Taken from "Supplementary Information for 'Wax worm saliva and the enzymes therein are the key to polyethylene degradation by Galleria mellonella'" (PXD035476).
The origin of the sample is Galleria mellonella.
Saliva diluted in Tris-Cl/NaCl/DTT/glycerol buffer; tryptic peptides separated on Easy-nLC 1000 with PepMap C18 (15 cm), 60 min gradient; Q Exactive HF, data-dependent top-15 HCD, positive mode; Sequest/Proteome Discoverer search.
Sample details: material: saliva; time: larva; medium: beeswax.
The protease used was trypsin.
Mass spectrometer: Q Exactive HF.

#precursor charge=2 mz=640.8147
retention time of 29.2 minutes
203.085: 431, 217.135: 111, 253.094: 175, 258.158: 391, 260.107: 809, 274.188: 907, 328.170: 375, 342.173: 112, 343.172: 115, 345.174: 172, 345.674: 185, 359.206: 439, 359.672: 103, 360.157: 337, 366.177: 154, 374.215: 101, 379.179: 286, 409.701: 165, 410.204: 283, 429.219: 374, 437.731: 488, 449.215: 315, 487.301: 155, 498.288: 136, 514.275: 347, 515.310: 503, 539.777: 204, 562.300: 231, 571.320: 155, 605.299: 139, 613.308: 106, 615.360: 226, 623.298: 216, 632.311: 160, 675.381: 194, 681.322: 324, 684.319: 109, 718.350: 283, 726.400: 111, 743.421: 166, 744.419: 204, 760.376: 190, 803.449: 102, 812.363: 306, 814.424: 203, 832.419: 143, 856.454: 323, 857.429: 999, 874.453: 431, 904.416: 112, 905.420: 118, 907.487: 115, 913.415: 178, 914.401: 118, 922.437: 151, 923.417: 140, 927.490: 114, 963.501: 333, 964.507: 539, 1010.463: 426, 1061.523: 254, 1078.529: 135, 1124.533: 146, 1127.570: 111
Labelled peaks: y3 +PSR 359.206 | y4 +R 515.310 | y7 +PFD 874.453 | y7(2+) 437.731 | y9 +GF 1078.529 | y9(2+) 539.777 | y10(2+) +M 605.299 | b2 +AM 203.085 | b3 +G 260.107 | b8 922.437 | y3-17 342.173 | y5-17 613.308 | y6-17 760.376 | y7-18 856.454 | y7-17 857.429 | y7-17(2+) 429.219 | y9-17 1061.523 | b8-18 904.416 | p-17(2+) 632.311 | int. PFD 360.157 | b8-18 isotope 905.420
Matches:
1. AMGFPFDRPSR | confident
Calculated monoisotopic mass: 1279.6132 Da | Share of listed intensity explained: 41% | Bond coverage: 6 of 10 | Residues whose order the peaks leave open: P5-D7, P9-R11